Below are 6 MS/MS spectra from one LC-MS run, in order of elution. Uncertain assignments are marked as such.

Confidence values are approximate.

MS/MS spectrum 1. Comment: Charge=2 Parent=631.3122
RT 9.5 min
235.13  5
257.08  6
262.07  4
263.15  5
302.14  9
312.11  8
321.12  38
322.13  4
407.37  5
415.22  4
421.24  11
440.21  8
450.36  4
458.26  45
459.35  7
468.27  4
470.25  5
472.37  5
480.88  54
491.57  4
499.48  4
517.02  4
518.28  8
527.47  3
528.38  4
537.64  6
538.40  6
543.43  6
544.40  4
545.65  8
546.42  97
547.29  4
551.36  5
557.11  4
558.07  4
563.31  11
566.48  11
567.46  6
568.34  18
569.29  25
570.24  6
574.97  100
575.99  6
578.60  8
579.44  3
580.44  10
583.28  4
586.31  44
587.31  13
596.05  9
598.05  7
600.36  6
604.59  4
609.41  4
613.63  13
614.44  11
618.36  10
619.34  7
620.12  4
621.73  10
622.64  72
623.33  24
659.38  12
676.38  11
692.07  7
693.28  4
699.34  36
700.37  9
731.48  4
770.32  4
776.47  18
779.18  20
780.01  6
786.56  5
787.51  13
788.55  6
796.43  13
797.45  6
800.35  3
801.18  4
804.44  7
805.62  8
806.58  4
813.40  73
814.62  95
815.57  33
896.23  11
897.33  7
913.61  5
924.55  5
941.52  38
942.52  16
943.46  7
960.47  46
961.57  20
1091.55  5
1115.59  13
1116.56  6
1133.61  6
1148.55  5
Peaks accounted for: 321.12 (y2); 458.26 (y3); 586.31 (y4); 699.34 (y5); 813.40 (y6); 960.47 (y7); 480.88 (y7²⁺); 1091.55 (y8); 546.42 (y8²⁺); 1148.55 (y9); 574.97 (y9²⁺); 302.14 (b3); 563.31 (b5); 676.38 (b6); 804.44 (b7); 941.52 (b8); 1115.59 (b9); 440.21 (y3-H2O); 568.34 (y4-H2O); 569.29 (y4-NH3); 796.43 (y6-NH3); 659.38 (b6-NH3); 924.55 (b8-NH3); 421.24 (a4); 776.47 (a7); 622.64 (parent-H2O²⁺); 459.35 (y3+i); 570.24 (y4-NH3+i); 587.31 (y4+i); 700.37 (y5+i); 797.45 (y6-NH3+i); 942.52 (b8+i); 961.57 (y7+i); 1116.56 (b9+i)
Best match: LGMFNIQHC(pam)K (prob. 90%)
Intensity explained: 62%
Cleavages seen: 9 of 9
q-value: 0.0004

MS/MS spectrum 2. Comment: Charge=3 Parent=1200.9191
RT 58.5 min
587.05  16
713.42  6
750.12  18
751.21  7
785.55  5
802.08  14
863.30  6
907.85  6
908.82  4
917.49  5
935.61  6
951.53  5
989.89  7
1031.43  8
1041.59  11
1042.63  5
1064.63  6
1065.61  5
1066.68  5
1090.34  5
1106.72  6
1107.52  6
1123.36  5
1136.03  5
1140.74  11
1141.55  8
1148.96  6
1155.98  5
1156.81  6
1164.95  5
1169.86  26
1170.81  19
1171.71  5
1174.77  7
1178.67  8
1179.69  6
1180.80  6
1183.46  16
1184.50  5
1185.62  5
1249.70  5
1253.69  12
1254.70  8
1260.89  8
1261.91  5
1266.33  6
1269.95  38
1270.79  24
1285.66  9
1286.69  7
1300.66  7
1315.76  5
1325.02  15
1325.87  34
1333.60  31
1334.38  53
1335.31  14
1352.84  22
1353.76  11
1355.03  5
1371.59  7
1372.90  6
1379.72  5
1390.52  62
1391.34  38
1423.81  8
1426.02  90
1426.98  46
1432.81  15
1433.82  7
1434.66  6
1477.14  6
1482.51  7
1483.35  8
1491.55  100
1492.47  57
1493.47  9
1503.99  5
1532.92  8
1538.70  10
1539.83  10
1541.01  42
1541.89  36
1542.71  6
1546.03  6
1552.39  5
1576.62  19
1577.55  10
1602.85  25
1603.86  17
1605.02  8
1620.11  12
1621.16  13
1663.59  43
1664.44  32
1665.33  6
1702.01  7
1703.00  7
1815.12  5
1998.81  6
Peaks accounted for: none made
Best match: no peptide assigned

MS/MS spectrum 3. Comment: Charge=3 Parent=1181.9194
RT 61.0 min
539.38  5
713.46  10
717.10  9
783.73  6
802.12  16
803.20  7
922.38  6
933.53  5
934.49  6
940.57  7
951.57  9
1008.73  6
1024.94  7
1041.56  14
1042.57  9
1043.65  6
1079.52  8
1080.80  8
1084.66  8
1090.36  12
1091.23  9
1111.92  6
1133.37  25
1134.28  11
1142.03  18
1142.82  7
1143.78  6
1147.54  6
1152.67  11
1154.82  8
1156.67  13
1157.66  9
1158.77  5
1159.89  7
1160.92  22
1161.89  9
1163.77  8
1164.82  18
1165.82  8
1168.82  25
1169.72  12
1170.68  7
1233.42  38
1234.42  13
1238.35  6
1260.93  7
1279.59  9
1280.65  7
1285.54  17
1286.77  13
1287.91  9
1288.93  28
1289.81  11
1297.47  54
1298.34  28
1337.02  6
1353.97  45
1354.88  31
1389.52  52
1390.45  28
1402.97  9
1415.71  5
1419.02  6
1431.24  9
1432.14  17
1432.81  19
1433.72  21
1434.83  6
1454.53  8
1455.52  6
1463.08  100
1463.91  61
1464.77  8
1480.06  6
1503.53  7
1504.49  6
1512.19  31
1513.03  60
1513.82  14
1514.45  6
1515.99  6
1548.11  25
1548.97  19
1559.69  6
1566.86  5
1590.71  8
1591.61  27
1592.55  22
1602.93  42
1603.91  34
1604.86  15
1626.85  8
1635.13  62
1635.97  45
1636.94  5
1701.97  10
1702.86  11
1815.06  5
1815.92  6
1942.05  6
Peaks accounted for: none made
Best match: no confident match

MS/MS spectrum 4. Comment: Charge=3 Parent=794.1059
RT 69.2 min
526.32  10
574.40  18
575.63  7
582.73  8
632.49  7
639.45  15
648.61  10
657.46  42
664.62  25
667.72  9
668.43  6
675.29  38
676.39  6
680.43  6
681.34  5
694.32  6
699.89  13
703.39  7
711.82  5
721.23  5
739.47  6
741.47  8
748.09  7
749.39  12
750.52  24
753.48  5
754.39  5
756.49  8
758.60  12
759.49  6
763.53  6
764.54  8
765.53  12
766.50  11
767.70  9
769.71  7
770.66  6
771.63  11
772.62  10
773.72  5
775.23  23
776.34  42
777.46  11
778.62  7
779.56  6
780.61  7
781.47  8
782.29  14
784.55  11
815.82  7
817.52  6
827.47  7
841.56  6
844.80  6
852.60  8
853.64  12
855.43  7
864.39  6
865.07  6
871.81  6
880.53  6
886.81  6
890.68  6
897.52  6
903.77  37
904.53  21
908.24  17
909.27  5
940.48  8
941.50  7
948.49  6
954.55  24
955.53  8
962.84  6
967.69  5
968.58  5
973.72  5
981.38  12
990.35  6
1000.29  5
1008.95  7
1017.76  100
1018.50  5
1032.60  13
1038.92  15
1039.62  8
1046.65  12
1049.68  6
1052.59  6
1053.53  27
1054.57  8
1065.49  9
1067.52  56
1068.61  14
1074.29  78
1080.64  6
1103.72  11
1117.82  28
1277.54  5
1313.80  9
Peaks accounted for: none made
Best match: unknown

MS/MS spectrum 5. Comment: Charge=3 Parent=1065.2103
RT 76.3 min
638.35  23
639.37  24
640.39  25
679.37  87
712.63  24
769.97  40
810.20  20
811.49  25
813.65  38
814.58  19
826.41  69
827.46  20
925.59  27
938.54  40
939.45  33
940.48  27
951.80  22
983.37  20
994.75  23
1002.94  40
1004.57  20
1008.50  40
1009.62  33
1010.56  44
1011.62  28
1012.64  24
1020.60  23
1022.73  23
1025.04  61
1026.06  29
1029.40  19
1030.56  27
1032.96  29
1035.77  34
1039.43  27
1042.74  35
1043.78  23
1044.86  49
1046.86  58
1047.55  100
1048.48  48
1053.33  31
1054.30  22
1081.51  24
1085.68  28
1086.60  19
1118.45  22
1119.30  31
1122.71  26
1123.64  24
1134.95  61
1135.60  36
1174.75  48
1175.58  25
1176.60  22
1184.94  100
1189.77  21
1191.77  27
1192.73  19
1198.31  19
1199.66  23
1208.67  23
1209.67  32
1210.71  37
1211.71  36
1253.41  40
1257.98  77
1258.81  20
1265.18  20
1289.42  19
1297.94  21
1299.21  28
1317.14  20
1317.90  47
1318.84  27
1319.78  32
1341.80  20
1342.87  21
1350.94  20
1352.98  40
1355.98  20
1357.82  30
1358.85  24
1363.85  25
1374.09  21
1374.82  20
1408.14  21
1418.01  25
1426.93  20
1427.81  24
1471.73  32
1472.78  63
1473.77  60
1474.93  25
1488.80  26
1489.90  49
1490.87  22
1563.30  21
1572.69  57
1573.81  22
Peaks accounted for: none made
Best match: none found

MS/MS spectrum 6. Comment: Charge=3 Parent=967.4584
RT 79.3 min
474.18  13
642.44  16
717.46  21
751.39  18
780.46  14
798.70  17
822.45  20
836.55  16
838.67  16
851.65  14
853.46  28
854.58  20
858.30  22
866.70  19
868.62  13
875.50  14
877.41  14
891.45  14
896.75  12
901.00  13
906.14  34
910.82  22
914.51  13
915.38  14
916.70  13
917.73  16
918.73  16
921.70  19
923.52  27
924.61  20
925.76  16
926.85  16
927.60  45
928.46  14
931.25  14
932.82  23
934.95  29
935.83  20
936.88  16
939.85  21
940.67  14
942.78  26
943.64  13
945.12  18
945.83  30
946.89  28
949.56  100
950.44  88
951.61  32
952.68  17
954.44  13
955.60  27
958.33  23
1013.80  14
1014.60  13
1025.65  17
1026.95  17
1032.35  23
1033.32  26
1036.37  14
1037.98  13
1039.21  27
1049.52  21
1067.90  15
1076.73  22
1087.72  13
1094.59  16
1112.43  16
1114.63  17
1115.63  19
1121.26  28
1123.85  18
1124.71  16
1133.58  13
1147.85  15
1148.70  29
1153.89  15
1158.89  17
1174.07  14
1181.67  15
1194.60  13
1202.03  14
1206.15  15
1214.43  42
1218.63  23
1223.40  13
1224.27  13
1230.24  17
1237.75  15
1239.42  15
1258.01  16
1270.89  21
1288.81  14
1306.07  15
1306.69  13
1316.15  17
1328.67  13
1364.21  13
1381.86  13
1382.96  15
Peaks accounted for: 474.18 (y4); 717.46 (y6); 875.50 (y8); 1049.52 (y9); 934.95 (y16²⁺); 1026.95 (y18²⁺); 1218.63 (b11); 1121.26 (b21²⁺); 1214.43 (b22²⁺); 1306.07 (b24²⁺)
Best match: LATTGQLYLAWQAGMDMC(pam)SAGWLADR (prob. 40%)

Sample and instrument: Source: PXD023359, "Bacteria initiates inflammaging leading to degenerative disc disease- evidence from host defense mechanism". Derived from Homo sapiens. Recorded for this sample: clinical group: herniated disc. Peptides were generated by digestion with trypsin. Run on LTQ Orbitrap Velos, fragmented with CID. Expect fragment mass errors of up to 0.5 m/z.